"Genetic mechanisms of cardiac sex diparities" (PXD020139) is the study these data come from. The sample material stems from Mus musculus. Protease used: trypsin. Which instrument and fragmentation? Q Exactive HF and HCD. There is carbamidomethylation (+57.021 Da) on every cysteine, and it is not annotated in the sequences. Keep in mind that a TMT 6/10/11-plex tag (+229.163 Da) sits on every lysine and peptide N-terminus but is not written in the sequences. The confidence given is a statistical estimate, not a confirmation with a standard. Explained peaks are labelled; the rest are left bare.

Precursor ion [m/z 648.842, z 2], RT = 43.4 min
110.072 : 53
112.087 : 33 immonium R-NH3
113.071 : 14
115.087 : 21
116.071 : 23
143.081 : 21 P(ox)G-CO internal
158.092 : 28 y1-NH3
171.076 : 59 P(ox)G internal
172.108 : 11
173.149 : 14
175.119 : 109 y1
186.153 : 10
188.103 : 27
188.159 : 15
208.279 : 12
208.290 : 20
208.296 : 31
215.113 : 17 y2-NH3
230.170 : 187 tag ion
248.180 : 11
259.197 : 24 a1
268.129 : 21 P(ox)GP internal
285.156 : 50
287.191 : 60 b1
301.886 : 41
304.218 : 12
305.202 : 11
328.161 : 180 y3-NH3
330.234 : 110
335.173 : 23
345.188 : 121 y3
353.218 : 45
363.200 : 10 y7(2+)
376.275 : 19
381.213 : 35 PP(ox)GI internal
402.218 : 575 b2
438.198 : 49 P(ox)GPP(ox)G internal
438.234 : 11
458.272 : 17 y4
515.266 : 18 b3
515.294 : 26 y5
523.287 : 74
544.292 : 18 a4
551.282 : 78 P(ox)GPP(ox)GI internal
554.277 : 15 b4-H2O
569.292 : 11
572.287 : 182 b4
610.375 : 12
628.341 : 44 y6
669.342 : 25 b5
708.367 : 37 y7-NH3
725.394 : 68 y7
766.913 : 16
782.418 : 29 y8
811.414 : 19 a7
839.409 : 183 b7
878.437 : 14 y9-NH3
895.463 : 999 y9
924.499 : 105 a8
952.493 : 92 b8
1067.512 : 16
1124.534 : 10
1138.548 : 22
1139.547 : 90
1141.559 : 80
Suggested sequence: GDP(ox)GPP(ox)GIP(ox)GR (favoured)
Observed mass: 1295.669 Da